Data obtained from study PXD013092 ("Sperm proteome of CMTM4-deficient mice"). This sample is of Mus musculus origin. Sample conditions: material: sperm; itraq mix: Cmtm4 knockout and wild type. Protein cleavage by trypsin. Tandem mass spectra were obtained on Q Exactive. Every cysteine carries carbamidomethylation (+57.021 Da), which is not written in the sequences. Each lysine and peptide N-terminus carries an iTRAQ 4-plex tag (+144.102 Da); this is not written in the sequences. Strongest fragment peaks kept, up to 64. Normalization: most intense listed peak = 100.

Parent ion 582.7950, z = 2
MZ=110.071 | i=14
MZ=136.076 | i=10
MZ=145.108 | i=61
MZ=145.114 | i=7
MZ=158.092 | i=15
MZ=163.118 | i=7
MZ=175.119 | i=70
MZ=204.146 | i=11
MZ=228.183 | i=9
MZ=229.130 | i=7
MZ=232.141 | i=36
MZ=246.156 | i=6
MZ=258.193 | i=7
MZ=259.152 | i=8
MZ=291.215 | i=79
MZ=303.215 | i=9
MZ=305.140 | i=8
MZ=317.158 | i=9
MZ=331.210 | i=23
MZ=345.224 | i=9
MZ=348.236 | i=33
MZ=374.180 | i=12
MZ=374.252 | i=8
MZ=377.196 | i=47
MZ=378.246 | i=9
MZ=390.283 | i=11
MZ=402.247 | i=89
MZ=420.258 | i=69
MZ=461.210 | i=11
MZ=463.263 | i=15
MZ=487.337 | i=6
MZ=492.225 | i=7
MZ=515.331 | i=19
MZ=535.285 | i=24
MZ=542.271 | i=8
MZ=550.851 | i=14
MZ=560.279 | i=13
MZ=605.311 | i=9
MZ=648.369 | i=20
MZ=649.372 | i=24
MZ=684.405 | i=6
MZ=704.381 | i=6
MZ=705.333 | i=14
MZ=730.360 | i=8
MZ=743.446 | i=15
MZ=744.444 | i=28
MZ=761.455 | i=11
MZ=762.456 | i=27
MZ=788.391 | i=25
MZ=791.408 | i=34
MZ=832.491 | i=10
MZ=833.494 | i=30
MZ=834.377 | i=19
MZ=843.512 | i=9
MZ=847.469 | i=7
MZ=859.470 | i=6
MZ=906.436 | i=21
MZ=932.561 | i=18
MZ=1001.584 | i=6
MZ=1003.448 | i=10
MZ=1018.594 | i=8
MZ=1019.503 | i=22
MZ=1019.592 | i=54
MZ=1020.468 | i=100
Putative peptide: NDSVLDMAR (prob. 99%)
Theoretical neutral mass: 1163.5727 Da
Bonds covered: 8 of 8
Species: Mus musculus
Order not fixed by the main ion series: none
Labelled peaks: y1 (175.12) | tag ion (145.11) | y3 (377.20) | y7 (791.41) | b6 (788.39) | y8 (906.44) | y1-NH3 (158.09) | b4 (560.28) | b2 (374.18) | b3 (461.21) | y5 (605.31) | b1 (259.15) | b4-H2O (542.27) | y2-NH3 (229.13) | y4 (492.23) | y6 (704.38) | y2 (246.16)